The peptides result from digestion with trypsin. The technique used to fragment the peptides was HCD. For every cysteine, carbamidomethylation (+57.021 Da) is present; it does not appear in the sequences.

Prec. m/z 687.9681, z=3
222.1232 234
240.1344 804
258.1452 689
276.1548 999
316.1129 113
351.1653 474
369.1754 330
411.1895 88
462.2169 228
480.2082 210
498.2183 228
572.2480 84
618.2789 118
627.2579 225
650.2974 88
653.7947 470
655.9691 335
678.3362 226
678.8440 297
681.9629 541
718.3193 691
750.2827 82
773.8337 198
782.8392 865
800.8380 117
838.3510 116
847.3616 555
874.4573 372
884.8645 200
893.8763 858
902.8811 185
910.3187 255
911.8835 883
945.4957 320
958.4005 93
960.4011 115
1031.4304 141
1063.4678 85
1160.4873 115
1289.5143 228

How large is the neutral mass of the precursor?
First m/z − 1.00728, then × 3: 2060.882 Da.

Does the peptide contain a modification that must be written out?
Yes. Reportable: cyclisation to pyroglutamate on the N-terminus.

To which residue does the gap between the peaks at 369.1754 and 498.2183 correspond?
A difference of 129.0429 is observed; it matches glutamate (E), residue mass 129.0426.

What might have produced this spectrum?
{"(-17.03)-QKEEEEATASERNDADEK": 0.99}

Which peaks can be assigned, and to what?
276.1548 y2, 462.2169 y4, 1063.4678 y9, 618.2789 y11 2+, 653.7947 y12 2+, 718.3193 y13 2+, 782.8392 y14 2+, 847.3616 y15 2+, 911.8835 y16 2+, 240.1344 b2, 369.1754 b3, 498.2183 b4, 627.2579 b5, 800.8380 b14 2+, 893.8763 b16 2+, 958.4005 b17 2+, 258.1452 y2-H2O, 773.8337 y14-H2O 2+, 838.3510 y15-H2O 2+, 902.8811 y16-H2O 2+, 222.1232 b2-H2O, 351.1653 b3-H2O, 480.2082 b4-H2O, 884.8645 b16-H2O 2+, 681.9629 precursor-H2O 3+, 316.1129 ADE internal